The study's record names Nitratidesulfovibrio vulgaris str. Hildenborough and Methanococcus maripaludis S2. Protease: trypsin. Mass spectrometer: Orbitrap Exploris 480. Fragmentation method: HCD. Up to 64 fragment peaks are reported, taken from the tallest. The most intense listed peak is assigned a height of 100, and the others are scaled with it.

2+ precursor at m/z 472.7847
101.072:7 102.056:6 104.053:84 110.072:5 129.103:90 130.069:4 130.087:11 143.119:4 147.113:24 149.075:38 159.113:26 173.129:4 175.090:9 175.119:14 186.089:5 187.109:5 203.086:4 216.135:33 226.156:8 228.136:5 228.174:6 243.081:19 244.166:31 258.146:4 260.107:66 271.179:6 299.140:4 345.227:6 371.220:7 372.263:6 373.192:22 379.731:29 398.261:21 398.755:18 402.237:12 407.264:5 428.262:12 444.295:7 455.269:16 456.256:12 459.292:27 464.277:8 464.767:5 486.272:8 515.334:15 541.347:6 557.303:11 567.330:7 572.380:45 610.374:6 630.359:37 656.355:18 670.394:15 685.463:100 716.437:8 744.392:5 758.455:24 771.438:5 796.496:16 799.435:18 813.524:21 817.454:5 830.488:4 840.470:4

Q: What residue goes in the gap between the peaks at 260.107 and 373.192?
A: They sit 113.085 apart, and that matches leucine or isoleucine (L/I) (residue mass 113.084).

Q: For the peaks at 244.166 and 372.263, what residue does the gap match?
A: Observed 128.097, residue mass 128.095, matched to lysine (K).

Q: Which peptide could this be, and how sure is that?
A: MQLISKPK
Confidence: secure

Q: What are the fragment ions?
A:
immonium Q	101.072
immonium M	104.053
y1-H2O	129.103
y1-NH3	130.087
y1	147.113
int(SK)	216.135
y2-H2O	226.156
b2-NH3	243.081
y2	244.166
b2	260.107
y3	372.263
b3	373.192
y7-H2O(2+)	398.261
y7-NH3(2+)	398.755
y7(2+)	407.264
y4	459.292
precursor-NH3(2+)	464.277
b4	486.272
y5	572.380
y6	685.463
y7-NH3	796.496
y7	813.524

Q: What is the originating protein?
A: Small ribosomal subunit protein eS27 (rps27e, Q6LWK1, Methanococcus maripaludis), residues 1 to 8.

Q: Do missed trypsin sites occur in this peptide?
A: No site was missed.